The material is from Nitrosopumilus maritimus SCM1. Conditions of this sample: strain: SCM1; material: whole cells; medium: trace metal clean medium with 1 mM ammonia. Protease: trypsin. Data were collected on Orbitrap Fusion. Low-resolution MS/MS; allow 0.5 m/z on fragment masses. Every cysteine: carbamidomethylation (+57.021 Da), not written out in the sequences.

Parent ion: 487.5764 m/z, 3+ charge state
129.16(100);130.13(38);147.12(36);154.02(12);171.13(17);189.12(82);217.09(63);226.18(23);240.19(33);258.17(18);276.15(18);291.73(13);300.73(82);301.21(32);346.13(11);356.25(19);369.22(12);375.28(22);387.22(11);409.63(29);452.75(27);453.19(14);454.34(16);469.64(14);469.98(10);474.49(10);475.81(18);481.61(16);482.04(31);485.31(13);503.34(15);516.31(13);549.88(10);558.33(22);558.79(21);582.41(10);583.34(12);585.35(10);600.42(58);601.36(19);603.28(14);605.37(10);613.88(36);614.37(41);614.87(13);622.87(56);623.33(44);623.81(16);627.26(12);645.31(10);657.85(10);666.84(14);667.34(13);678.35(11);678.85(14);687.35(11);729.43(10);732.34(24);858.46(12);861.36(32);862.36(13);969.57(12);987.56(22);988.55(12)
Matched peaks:
mz,ion
147.12,y1 +K
276.15,y2 +E
375.28,y3 +V
503.34,y4 +K
600.42,y5 +P
300.73,y5++
729.43,y6 +E
858.46,y7 +E
987.56,y8 +E
558.33,y9++ +K
622.87,y10++ +E
687.35,y11++ +E
217.09,b2 +SE
346.13,b3 +E
603.28,b5 +KE
732.34,b6 +E
861.36,b7 +E
657.85,b11++
129.16,y1-H2O
258.17,y2-H2O
582.41,y5-H2O
583.34,y5-NH3
189.12,a2
485.31,y4-H2O or y8-H2O++
481.61,precursor-H2O+++
601.36,y5 M+1
862.36,b7 M+1
988.55,y8 M+1
Peptide: SEEKEEEPKVEK - 0.99
Modifications: none; Elemental formula: C61H101N15O26; Monoisotopic mass: 1459.7042 Da; Mass error: +2.2 ppm; Cleavages seen: 11 of 11; Protein: Tetratricopeptide TPR_2 repeat protein (Nmar_0681, A9A488); Species: Nitrosopumilus maritimus; Measured neutral mass: 1459.707 Da; Order taken from the database: none